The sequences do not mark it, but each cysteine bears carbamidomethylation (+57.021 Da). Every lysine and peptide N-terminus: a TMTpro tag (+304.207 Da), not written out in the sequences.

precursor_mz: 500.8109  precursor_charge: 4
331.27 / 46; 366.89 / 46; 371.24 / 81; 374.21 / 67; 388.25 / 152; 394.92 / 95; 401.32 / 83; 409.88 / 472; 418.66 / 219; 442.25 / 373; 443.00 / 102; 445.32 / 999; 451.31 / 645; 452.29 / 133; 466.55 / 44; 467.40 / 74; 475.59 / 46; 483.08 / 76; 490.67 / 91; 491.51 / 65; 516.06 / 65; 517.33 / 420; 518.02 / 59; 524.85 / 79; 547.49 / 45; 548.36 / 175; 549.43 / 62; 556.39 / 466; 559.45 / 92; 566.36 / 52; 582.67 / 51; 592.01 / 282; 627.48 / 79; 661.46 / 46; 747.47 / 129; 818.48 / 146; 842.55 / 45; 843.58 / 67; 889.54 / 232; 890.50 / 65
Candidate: IDDVAALDKK
P(correct): 99%
Mods: only the fixed ones | Taxon: Homo sapiens
Identified fragments:
394.92	y5^3
409.88	b5^2
418.66	y6^3
442.25	y2^2
445.32	b6^2
451.31	y1
452.29	y1 isotope
556.39	y4^2
559.45	b8^2
592.01	y5^2
627.48	y6^2
747.47	b4
818.48	b5
889.54	b6
890.50	b6 isotope

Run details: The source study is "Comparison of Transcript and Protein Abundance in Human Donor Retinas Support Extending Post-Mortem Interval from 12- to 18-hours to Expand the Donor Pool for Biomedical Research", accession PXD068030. The sample was taken from Homo sapiens. Conditions of this sample: material: retina (macular punch inferior to fovea); mixed in multiplex: post-mortem interval 12 h and 18 h, 7 donors; fraction: high pH fraction 29% acetonitrile. Cleavage enzyme: trypsin. The measurements used Orbitrap Eclipse as the mass spectrometer and CID for fragmentation. MS2 resolution: low (0.5 m/z tolerance).